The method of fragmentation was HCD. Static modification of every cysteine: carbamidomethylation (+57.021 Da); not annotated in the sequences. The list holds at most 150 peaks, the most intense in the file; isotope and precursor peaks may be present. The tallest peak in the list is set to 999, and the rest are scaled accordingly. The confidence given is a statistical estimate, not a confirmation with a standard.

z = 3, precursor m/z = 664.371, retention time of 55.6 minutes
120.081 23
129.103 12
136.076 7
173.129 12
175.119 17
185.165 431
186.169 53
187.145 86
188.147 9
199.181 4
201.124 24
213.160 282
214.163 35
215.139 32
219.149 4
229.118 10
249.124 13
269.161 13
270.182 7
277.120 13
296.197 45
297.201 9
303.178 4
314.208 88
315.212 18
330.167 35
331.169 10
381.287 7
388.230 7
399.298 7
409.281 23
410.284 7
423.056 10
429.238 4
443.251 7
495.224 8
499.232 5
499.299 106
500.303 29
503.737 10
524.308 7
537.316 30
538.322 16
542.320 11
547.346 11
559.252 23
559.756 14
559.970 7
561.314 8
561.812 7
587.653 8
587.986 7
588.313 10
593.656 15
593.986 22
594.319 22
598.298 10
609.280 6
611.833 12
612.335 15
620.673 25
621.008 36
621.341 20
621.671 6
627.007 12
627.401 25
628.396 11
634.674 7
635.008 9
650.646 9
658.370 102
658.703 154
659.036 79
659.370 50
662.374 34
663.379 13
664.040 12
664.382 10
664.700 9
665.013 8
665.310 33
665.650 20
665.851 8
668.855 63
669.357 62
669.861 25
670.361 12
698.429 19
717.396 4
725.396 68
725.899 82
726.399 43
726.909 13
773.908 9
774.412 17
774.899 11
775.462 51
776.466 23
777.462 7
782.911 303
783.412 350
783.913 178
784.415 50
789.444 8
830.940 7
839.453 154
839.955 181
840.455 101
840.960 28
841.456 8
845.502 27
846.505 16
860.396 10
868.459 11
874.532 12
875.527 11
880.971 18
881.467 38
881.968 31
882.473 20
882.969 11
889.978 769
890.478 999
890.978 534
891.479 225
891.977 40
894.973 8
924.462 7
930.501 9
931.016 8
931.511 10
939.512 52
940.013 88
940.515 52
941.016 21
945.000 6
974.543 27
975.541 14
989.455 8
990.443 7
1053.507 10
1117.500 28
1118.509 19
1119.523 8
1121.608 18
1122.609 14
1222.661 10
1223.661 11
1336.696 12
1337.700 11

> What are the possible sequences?
IVTIDLNTFEFAKPVQR, secure

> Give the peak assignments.
120.08	imm F
173.13	internal VT-CO
175.12	y1
185.17	a2
186.17	a2 13C
187.15	internal TI-CO
188.15	internal TI-CO 13C
201.12	internal VT
213.16	b2
214.16	b2 13C
215.14	internal TI
229.12	internal ID
249.12	internal TF
277.12	internal FE
296.20	b3-H2O
297.20	b3-H2O 13C
303.18	y2
314.21	b3
315.21	b3 13C
330.17	internal TID
331.17	internal TID 13C
409.28	b4-H2O
410.28	b4-H2O 13C
429.24	internal VTID
443.25	internal TIDL
495.22	internal FEFA
499.30	y4
500.30	y4 13C
524.31	b5-H2O
542.32	b5
559.97	y14(3+)
561.31	y9(2+)
561.81	y9(2+) 13C
593.66	y15(3+)
593.99	y15(3+) 13C
594.32	y15(3+) 13C2
611.83	y10(2+)
612.34	y10(2+) 13C
627.40	y5
658.37	prec-H2O(3+)
658.70	prec-H2O(3+) 13C
659.04	prec-H2O(3+) 13C2
659.37	prec-H2O(3+) 13C3
668.86	y11(2+)
669.36	y11(2+) 13C
669.86	y11(2+) 13C2
670.36	y11(2+) 13C3
698.43	y6
725.40	y12(2+)
725.90	y12(2+) 13C
726.40	y12(2+) 13C2
773.91	y13-H2O(2+)
774.41	y13-H2O(2+) 13C
782.91	y13(2+)
783.41	y13(2+) 13C
783.91	y13(2+) 13C2
784.42	y13(2+) 13C3
830.94	y14-NH3(2+)
839.45	y14(2+)
839.96	y14(2+) 13C
840.46	y14(2+) 13C2
840.96	y14(2+) 13C3
845.50	y7
846.51	y7 13C
880.97	y15-H2O(2+)
881.47	y15-NH3(2+)
881.97	y15-NH3(2+) 13C
882.47	y15-NH3(2+) 13C2
882.97	y15-NH3(2+) 13C3
889.98	y15(2+)
890.48	y15(2+) 13C
890.98	y15(2+) 13C2
891.48	y15(2+) 13C3
930.50	y16-H2O(2+)
939.51	y16(2+)
940.01	y16(2+) 13C
940.52	y16(2+) 13C2
941.02	y16(2+) 13C3
974.54	y8
975.54	y8 13C
1121.61	y9
1122.61	y9 13C
1222.66	y10
1223.66	y10 13C
1336.70	y11
1337.70	y11 13C